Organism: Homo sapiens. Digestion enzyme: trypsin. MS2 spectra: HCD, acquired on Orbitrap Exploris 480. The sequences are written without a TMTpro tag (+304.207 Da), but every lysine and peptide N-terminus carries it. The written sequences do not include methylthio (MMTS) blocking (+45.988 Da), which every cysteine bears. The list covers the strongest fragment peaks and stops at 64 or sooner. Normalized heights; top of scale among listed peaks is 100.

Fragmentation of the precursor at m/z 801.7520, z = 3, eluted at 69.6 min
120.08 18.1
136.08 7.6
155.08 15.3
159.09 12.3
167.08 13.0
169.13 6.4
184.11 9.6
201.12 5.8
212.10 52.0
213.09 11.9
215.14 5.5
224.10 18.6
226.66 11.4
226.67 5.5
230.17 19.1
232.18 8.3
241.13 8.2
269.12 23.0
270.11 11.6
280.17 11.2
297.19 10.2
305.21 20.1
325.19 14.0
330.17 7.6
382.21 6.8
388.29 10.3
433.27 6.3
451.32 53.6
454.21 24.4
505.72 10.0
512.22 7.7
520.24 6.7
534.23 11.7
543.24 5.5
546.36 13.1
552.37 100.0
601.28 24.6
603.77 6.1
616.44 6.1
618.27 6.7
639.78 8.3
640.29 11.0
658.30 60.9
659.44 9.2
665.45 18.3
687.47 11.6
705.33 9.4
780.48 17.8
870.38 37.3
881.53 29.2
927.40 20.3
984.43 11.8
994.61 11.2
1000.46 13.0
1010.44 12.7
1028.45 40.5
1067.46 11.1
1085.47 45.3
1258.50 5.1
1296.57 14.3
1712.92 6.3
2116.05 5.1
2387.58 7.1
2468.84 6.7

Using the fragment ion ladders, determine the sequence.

The precursor m/z of 801.7520 at charge 3+ translates to a neutral mass of 2402.234 Da.

From a start of water plus a proton (19.018), the y ions read from the C-terminal end:
y1 451.32: +432.30 = K(+304.21)
y2 552.37: +101.05 = T
y3 665.45: +113.08 = L/I
y4 780.48: +115.03 = D
y5 881.53: +101.05 = T
y6 994.61: +113.08 = L/I
From the last y ion to the intact peptide (MH+): 1408.63 = unidentified residues

Take a proton (1.007) as the start and read the b series from the N-terminus:
b1 454.21: +453.20 = C(+45.99) with the terminal +304.21
b2 601.28: +147.07 = F
b3 658.30: +57.02 = G
b5 870.38: +212.08 = a gap that may be D + P (this step gives no order)
b6 927.40: +57.02 = G
b7 1028.45: +101.05 = T
b8 1085.47: +57.02 = G
b10 1296.57: +211.10 = a gap that may be N + P (this step gives no order)

Given the precursor mass, the b ion at 1296.57 and the y ion at 994.61 break bonds that are 113.07 apart: L/I

These steps get as far as CFG[212.08 Da]GTG[211.10 Da]LLTDLTK, leaving the gaps open. I and L are not distinguished.

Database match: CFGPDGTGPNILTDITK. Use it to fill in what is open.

212.08 = PD (calculated 212.080)
211.10 = PN (calculated 211.096)
Its calculated mass is 2402.247 Da, and the precursor gives 2402.234.

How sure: high
Peak identities: [(120.08, "immonium F"), (155.08, "internal GP"), (184.11, "internal PN-CO"), (212.10, "internal PN"), (213.09, "internal PD"), (215.14, "internal LT"), (269.12, "internal GPN"), (270.11, "internal GPD"), (305.21, "intact tag"), (325.19, "internal PNI"), (330.17, "internal LTD"), (382.21, "internal GPNI"), (451.32, "y1"), (454.21, "b1"), (552.37, "y2"), (601.28, "b2"), (640.29, "b3-H2O"), (658.30, "b3"), (665.45, "y3"), (780.48, "y4"), (870.38, "b5"), (881.53, "y5"), (927.40, "b6"), (994.61, "y6"), (1000.46, "a7"), (1010.44, "b7-H2O"), (1028.45, "b7"), (1067.46, "b8-H2O"), (1085.47, "b8"), (1296.57, "b10")]